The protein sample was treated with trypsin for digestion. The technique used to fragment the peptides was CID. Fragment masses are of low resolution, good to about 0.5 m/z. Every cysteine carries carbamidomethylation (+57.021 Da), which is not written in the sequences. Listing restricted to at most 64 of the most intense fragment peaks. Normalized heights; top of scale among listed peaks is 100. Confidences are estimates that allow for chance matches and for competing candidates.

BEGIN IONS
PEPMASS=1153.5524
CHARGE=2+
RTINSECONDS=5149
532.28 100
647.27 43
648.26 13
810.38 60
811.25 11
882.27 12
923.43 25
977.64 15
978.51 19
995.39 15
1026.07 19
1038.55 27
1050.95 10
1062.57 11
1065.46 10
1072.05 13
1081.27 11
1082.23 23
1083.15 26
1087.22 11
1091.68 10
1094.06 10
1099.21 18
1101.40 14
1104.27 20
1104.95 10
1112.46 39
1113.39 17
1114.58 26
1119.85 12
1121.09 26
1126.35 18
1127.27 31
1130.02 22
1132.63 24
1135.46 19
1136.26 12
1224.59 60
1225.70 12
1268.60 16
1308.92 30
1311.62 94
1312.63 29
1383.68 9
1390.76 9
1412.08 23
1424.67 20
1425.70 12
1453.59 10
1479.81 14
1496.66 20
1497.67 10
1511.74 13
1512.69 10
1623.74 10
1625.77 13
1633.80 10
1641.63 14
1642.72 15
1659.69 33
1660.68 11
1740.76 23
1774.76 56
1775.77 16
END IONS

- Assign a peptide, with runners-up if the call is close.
  AALFYDNSLSGEDIYDPFLR [secure]

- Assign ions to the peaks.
  532.28 y4 | 647.27 y5 +D | 810.38 y6 +Y | 923.43 y7 +I | 1038.55 y8 +D | 1224.59 y10 +GE | 1311.62 y11 +S | 1424.67 y12 +L | 1511.74 y13 +S | 1625.77 y14 +N | 1740.76 y15 +D | 1026.07 y17++ +FY | 882.27 b8 | 995.39 b9 +L | 1268.60 b12 +SGE | 1383.68 b13 +D | 1496.66 b14 +I | 1659.69 b15 +Y | 1774.76 b16 +D | 978.51 b9-NH3 | 1065.46 b10-NH3 | 1641.63 b15-H2O | 648.26 y5 isotope | 811.25 y6 isotope | 1225.70 y10 isotope | 1312.63 y11 isotope | 1425.70 y12 isotope | 1497.67 b14 isotope | 1512.69 y13 isotope | 1660.68 b15 isotope | 1775.77 b16 isotope

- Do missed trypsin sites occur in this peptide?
  Missed cleavages: none.

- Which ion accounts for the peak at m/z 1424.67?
  You are looking at y12 at m/z 1424.67, which corresponds to the last 12 residues (LSGEDIYDPFLR), charge 1+.

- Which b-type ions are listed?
  b8, b9, b12, b13, b14, b15 and b16.